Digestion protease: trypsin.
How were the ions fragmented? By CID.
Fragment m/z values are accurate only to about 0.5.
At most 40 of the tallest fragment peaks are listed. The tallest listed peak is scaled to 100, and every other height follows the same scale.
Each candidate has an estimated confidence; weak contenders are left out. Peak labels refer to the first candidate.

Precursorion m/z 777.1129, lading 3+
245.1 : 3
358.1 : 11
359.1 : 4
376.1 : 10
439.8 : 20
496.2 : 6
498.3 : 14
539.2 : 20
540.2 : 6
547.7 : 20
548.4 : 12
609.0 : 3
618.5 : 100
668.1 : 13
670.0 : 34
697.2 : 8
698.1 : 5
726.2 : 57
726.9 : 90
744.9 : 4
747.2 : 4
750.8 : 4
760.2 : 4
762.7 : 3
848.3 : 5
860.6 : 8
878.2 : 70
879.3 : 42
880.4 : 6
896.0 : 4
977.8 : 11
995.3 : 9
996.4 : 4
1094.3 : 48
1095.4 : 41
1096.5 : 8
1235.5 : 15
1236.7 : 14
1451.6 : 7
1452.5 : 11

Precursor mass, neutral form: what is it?
Neutral mass = 3 × (m/z − 1.00728) = 2328.317 Da.

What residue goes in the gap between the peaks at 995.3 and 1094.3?
Observed 99.0, residue mass 99.1, matched to valine (V).

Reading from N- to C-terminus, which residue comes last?
K (lysine).

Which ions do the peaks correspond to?
  376.1 y1 +K[TMT6plex]
  878.2 y5
  439.8 y5++
  496.2 y6++ +L
  1235.5 y8 +PF
  618.5 y8++
  848.3 b5
  995.3 b6 +F
  498.3 b6++
  1094.3 b7 +V
  547.7 b7++
  670.0 b9++ +PF
  1451.6 b10 +L
  726.9 b10++
  896.0 b13++ +PLE
  977.8 b14++ +Y
  358.1 y1-H2O
  668.1 y3 or y9++
  359.1 y1-H2O 13C
  879.3 y5 13C
  996.4 b6 13C
  1095.4 b7 13C

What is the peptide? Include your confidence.
[TMT6plex]-NLIDYFVPFLPLEYK[TMT6plex]
Assignment confidence: 99%
Alternative assignments: nothing close